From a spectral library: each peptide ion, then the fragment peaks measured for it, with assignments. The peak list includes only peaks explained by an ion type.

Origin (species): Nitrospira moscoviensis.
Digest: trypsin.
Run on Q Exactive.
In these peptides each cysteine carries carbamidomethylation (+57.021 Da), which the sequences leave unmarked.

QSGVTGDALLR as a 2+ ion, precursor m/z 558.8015
84.04	22	imm. Q-NH3
86.10	20	imm. L/I
101.07	27	a1
112.09	8	imm. R-NH3
158.09	15	y1-NH3
175.12	93	y1
188.10	14	a2
198.09	32	b2-H2O
199.07	10	b2-NH3
216.10	24	b2
255.11	12	b3-H2O
271.17	9	y2-NH3
273.12	14	b3
288.20	10	y2
354.17	16	b4-H2O
355.16	9	b4-NH3
456.21	11	b5-NH3
472.32	60	y4
549.80	43	precursor-H2O²⁺
587.35	10	y5
644.37	54	y6
727.40	7	y7-H2O
745.42	100	y7
844.48	9	y8
901.51	41	y9
988.54	14	y10
ID confidence: 0.99

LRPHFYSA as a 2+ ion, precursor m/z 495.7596
70.07	18	imm. P
86.10	29	imm. L/I
110.07	4	imm. H
120.08	100	imm. F
136.08	63	imm. Y
159.08	7	y2-H2O
177.09	19	y2
207.12	3	int PH-CO
223.11	8	int YS-CO
235.12	11	int PH
251.10	10	int YS
252.65	29	b4²⁺
253.16	26	b2-NH3
270.19	10	b2
283.14	10	int FY-CO
311.14	3	int FY
326.19	20	b5²⁺
407.72	4	b6²⁺
476.31	7	a4
504.30	73	b4
623.37	21	a5
651.37	22	b5
ID confidence: 0.95